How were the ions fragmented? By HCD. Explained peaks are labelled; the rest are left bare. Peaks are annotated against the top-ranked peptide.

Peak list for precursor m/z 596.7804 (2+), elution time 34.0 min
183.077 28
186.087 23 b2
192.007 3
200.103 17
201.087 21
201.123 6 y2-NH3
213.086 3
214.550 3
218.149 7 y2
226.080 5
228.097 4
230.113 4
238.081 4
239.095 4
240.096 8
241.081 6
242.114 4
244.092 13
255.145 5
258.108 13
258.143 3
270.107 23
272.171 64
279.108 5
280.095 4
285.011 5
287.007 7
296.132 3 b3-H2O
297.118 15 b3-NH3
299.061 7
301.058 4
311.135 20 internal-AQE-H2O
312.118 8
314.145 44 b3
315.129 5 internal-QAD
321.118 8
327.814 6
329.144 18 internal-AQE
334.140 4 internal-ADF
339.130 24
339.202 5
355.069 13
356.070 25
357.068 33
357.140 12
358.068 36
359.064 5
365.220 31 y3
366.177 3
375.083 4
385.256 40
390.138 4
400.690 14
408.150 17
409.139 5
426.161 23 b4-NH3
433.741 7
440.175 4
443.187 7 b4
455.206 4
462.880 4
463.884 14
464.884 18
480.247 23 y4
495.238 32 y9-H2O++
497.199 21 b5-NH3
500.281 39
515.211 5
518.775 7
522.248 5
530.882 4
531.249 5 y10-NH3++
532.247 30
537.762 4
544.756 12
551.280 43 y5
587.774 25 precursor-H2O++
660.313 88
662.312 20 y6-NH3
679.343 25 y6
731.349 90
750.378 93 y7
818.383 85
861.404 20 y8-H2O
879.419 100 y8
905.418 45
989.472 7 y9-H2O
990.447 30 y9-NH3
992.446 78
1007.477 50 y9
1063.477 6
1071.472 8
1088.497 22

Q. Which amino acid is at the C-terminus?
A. K, lysine.

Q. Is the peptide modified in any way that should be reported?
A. Negative.

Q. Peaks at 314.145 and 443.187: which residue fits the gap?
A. With a residue mass of 129.043, glutamate (E) matches the gap of 129.042.

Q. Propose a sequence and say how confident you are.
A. NAQEAQADFAK - very strong, 99%

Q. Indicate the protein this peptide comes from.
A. AH receptor-interacting protein (AIP, O00170), residues 280 to 290.